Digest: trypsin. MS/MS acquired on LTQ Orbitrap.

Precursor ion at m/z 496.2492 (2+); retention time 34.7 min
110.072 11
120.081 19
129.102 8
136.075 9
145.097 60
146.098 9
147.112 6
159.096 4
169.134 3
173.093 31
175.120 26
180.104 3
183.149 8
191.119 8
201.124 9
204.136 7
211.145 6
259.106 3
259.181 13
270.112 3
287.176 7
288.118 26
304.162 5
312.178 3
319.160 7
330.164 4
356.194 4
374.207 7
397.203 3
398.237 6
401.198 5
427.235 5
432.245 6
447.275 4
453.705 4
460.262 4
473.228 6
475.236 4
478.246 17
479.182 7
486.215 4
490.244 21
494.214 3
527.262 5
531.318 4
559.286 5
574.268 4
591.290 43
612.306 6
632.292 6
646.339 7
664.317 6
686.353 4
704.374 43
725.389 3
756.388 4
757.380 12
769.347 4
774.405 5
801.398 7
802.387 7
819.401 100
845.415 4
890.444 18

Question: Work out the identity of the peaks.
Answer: a2 = 145.097; b2 = 173.093; y1 = 175.120; b3-H2O = 270.112; b3 = 288.118; y2 = 304.162; y3 = 490.244; y4-NH3 = 574.268; y4 = 591.290; y5 = 704.374; y6-H2O = 801.398; y6 = 819.401; y7 = 890.444

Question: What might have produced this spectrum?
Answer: TADLTWER - almost certain

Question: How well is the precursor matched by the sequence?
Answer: The theoretical m/z is 496.2458, which gives an error of +6.8 ppm.

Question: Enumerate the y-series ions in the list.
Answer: y1, y2, y3, y4, y5, y6 and y7.